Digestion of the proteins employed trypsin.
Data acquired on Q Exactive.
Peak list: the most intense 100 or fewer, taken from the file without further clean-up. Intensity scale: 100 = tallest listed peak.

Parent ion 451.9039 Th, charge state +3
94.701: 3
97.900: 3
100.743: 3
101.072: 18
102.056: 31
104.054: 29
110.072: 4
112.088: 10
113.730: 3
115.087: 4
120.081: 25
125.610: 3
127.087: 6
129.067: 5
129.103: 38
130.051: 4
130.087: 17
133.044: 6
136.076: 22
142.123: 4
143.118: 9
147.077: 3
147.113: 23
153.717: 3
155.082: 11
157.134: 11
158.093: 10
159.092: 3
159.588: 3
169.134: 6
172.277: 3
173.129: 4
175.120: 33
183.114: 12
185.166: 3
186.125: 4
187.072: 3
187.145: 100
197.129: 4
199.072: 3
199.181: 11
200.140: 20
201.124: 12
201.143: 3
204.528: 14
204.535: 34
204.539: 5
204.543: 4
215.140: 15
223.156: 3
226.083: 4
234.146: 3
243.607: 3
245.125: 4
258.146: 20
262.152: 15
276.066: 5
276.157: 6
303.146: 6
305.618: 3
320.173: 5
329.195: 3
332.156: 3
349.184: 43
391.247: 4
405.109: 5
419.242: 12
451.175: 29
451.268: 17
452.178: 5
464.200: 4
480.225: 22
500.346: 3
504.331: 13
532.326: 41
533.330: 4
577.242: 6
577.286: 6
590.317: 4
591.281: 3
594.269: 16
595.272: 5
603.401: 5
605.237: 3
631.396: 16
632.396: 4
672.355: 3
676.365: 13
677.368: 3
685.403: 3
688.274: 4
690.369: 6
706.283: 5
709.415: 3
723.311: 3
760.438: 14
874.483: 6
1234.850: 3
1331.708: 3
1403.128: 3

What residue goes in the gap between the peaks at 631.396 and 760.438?
The separation is 129.042, consistent with glutamate (E) at residue mass 129.043.

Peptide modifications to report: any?
No, there is none to report.

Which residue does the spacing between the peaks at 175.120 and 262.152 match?
Delta = 87.032; match: serine (S) (residue mass 87.032).

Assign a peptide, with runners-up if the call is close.
- YRVIVENMSSR (confidence 99%)

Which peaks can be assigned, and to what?
ion	m/z
imm. E	102.056
imm. M	104.054
imm. R-NH3	112.088
imm. Y	136.076
y(1)-NH3	158.093
y(1)	175.120
y(2)-NH3	245.125
y(2)	262.152
b(2)-NH3	303.146
b(2)	320.173
y(3)-NH3	332.156
y(3)	349.184
a(3)	391.247
b(3)	419.242
y(4)	480.225
a(4)	504.331
b(4)	532.326
b(4) M+1	533.330
y(5)-NH3	577.242
y(5)	594.269
y(5) M+1	595.272
a(5)	603.401
b(5)	631.396
b(5) M+1	632.396
y(6)-NH3	706.283
y(6)	723.311
b(6)	760.438
b(7)	874.483

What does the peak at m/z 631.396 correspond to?
That's b(5) at m/z 631.396, in other words the first 5 residues (YRVIV), charge 1+.

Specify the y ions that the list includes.
y1, y2, y3, y4, y5 and y6.